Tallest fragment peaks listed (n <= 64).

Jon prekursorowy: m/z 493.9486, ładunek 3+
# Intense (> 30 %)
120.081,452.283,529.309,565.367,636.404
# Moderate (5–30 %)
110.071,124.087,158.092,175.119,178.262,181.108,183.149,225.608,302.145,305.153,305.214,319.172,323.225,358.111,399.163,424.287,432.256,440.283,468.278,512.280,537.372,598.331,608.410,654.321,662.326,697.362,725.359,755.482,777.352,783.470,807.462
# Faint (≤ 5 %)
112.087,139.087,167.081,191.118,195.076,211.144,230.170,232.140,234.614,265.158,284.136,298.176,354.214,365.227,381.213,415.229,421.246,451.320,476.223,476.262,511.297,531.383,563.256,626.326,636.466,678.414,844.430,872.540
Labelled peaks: 175.119: y1, 232.140: y2, 319.172: y3, 432.256: y4, 529.309: y5, 265.158: y5^2+, 626.326: y6, 697.362: y7, 844.430: y8, 452.283: b1, 565.367: b2, 636.404: b3, 783.470: b4, 158.092: y1-NH3, 302.145: y3-NH3, 415.229: y4-NH3, 511.297: y5-H2O, 512.280: y5-NH3, 305.153: y6-NH3^2+, 424.287: a1, 537.372: a2, 608.410: a3, 755.482: a4, 167.081: internal-N(-17.03)P-CO, 183.149: internal-PL-CO, 195.076: internal-N(-17.03)P, 211.144: internal-PL, 298.176: internal-PLS, 112.087: imm. R-NH3, 120.081: imm. F, 305.214: tag ion
Plausible peptides:
1) (+304.21)-FLAFAN(-17.03)PLSGR	likely, 75%

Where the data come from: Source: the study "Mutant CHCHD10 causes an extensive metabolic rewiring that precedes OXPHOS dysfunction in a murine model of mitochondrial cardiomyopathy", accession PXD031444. This one is from Mus musculus. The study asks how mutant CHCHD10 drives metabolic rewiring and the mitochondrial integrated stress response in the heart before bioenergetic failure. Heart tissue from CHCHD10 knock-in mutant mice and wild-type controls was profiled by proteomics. Heart tissue was minced, homogenized and lysed in 9 M urea, 50 mM Tris pH 8 with phosphatase and protease inhibitors. LC-MS/MS was run on an Orbitrap Fusion Lumos. Recorded for this sample: material: heart. The protein sample was treated with trypsin for digestion. Measured on Orbitrap Fusion Lumos (HCD).